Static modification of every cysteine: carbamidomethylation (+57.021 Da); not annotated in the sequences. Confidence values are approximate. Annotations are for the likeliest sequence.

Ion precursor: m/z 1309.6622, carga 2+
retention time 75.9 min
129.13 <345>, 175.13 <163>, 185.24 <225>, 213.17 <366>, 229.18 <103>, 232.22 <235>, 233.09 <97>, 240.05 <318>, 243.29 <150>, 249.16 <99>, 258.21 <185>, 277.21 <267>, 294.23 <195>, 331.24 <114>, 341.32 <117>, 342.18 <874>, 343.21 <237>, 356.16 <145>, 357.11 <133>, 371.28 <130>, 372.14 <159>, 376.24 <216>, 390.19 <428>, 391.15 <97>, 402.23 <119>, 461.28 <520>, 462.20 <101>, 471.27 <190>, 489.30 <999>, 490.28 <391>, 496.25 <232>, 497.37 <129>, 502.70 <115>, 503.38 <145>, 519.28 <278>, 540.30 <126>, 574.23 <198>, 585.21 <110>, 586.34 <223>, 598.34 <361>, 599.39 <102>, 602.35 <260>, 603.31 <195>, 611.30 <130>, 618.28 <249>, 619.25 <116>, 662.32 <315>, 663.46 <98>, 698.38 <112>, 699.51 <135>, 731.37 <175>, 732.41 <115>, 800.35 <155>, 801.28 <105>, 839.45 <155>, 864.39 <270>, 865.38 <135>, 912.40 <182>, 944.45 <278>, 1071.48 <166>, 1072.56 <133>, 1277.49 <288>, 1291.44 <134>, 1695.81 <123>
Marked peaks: {"y_1 +R": 175.13, "y_2 +G": 232.22, "y_3 +V": 331.24, "y_4 +A": 402.23, "y_6 +LM(ox)": 662.32, "y_8 +SD": 864.39, "y_17++": 944.45, "b_2 +IV": 213.17, "b_3 +E": 342.18, "b_4 +F": 489.30, "b_5 +I": 602.35, "b_6 +E": 731.37, "b_9 +KPD": 1071.48, "b_4-H2O": 471.27, "a_2": 185.24, "a_4": 461.28, "b_4 M+1": 490.28, "y_6 M+1": 663.46, "y_8 M+1": 865.38, "b_9 M+1": 1072.56}
Top candidate: IVEFIEKPDQPQTLDSDLM(ox)AVGR picked at isotope +1
Conf.: more likely than not, 75%
Alternative assignments: IVEFIEKPDEPQTLDSDLM(ox)AVGR (less likely, 10%)
The fragments do not clearly separate these candidates.

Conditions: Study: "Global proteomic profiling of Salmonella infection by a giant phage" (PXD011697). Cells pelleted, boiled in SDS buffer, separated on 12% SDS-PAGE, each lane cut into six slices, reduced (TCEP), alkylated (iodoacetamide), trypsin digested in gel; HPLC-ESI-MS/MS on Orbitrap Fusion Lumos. The sample: organism: Salmonella enterica serovar Typhimurium; material: cells; medium: M9CA medium with glucose. Digestion protease: trypsin. Instrument of acquisition: Orbitrap Fusion Lumos. The fragment scans are low resolution (about ±0.5 m/z).